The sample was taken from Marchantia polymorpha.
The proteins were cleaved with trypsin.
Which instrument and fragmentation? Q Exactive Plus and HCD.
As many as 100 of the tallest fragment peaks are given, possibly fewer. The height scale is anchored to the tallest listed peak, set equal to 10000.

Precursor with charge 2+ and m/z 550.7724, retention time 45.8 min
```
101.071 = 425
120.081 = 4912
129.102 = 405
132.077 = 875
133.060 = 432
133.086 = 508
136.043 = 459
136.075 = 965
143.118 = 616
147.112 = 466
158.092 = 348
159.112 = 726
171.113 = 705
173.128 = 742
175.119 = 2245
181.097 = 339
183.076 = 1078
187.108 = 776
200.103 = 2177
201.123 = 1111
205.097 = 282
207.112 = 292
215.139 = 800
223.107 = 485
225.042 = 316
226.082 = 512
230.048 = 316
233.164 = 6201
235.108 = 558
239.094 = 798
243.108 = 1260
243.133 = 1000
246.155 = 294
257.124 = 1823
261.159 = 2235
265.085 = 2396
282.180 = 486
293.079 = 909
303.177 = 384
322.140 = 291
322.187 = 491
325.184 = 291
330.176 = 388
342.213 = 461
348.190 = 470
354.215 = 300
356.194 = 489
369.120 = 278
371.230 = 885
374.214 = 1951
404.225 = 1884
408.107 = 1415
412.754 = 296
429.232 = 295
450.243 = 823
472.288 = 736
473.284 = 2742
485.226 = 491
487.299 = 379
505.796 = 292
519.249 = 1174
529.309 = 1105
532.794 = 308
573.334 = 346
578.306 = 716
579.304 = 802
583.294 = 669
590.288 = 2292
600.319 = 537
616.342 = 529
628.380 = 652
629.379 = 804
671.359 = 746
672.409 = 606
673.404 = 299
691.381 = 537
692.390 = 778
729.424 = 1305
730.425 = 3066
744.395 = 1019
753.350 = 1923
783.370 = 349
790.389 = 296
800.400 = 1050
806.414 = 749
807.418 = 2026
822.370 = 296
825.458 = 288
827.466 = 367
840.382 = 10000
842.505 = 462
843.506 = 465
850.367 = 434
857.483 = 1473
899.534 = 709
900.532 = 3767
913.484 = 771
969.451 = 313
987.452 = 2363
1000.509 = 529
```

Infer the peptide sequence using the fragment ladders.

Precursor m/z 550.7724, charge 2+, neutral mass 1099.530 Da.

y ladder (C-terminus first), start = water + proton (19.018):
y1 175.119: +156.101 = R
y2 303.177: +128.058 = Q
y3 404.225: +101.048 = T
y4 519.249: +115.024 = D
y5 590.288: +71.039 = A
y6 753.350: +163.062 = Y
y7 840.382: +87.032 = S
y8 987.452: +147.070 = F
MH+ exceeds the last y ion by 113.09, corresponding to L/I

The b ladder begins at 1.007 (a proton) and is read from the N-terminus:
b2 261.159: +260.152 = a gap consistent with F + L/I
b3 348.190: +87.031 = S

The matched peptide is IFSYADTQR, calculated mass 1099.530 Da. Telling L from I takes more than these masses.

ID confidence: 99%
Peak labels:
imm Q	101.071
imm F	120.081
imm Y	136.075
y1-17	158.092
y1	175.119
a2	233.164
b2	261.159
y2	303.177
int. SYA	322.140
b3	348.190
y3	404.225
y8-18(2+)	485.226
y4	519.249
y5	590.288
y6	753.350
y7-18	822.370
y7	840.382
y8	987.452